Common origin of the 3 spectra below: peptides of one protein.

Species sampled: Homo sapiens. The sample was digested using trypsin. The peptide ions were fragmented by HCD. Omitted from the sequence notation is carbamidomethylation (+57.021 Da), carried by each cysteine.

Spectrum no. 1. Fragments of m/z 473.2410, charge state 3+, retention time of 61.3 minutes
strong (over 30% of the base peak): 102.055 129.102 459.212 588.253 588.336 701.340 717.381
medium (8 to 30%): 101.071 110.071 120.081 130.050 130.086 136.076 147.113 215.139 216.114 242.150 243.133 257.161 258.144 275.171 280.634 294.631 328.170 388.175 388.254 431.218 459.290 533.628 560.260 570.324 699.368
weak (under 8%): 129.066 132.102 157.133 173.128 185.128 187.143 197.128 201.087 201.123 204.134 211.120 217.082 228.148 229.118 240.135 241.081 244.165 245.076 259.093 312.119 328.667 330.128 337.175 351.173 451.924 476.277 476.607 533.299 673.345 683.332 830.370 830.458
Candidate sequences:
#1 ARCAELEEALQK, 99%
Fragment assignments: 147.113 = y1+; 275.171 = y2+; 388.254 = y3+; 459.290 = y4+; 588.336 = y5+; 717.381 = y6+; 830.458 = y7+; 228.148 = b2+; 388.175 = b3+; 459.212 = b4+; 588.253 = b5+; 294.631 = b5++; 701.340 = b6+; 351.173 = b6++; 830.370 = b7+; 129.102 = y1-H2O+; 130.086 = y1-NH3+; 257.161 = y2-H2O+; 258.144 = y2-NH3+; 570.324 = y5-H2O+; 699.368 = y6-H2O+; 211.120 = b2-NH3+; 683.332 = b6-H2O+; 431.218 = a4+; 560.260 = a5+; 673.345 = a6+; 157.133 = internal AL-CO; 185.128 = internal AL; 201.087 = internal AE; 215.139 = internal EL-CO; 241.081 = internal EE-H2O; 242.150 = internal LQ; 243.133 = internal EL; 259.093 = internal EE; 312.119 = internal EEA-H2O; 330.128 = internal EEA; 101.071 = Q immonium; 102.055 = E immonium

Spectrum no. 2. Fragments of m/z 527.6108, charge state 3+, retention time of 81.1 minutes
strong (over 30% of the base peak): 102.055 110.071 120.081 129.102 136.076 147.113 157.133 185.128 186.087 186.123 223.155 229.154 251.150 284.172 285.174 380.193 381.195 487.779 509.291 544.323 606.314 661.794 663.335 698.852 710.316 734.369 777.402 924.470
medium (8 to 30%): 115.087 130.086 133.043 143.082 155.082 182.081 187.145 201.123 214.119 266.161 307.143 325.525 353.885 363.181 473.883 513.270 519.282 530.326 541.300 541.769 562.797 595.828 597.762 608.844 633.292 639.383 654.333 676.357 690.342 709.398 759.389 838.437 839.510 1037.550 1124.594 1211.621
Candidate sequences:
#1 LAANSSLFTQRNMK, 99%
Fragment assignments: 147.113 = y1+; 676.357 = y5+; 777.402 = y6+; 924.470 = y7+; 1037.550 = y8+; 519.282 = y8++; 1124.594 = y9+; 562.797 = y9++; 1211.621 = y10+; 606.314 = y10++; 663.335 = y11++; 698.852 = y12++; 734.369 = y13++; 185.128 = b2+; 129.102 = y1-H2O+; 130.086 = y1-NH3+; 759.389 = y6-H2O+; 654.333 = y11-H2O++; 690.342 = y12-NH3++; 157.133 = a2+; 120.081 = F immonium

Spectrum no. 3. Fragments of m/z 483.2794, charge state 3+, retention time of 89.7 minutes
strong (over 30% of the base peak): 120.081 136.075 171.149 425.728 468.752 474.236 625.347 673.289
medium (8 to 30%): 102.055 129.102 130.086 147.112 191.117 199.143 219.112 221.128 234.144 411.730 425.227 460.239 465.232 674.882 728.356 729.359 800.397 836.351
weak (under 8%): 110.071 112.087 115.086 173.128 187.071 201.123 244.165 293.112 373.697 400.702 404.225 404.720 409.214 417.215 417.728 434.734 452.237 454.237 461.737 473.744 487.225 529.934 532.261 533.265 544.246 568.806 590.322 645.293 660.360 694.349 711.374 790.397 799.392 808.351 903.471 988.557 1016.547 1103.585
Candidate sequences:
#1 VVILRYNENLSK, 99%
Fragment assignments: 147.112 = y1+; 234.144 = y2+; 568.806 = y9++; 625.347 = y10++; 674.882 = y11++; 199.143 = b2+; 129.102 = y1-H2O+; 130.086 = y1-NH3+; 171.149 = a2+; 102.055 = E immonium; 112.087 = R-NH3 immonium; 136.075 = Y immonium

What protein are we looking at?
Citron Rho-interacting kinase (CIT, O14578).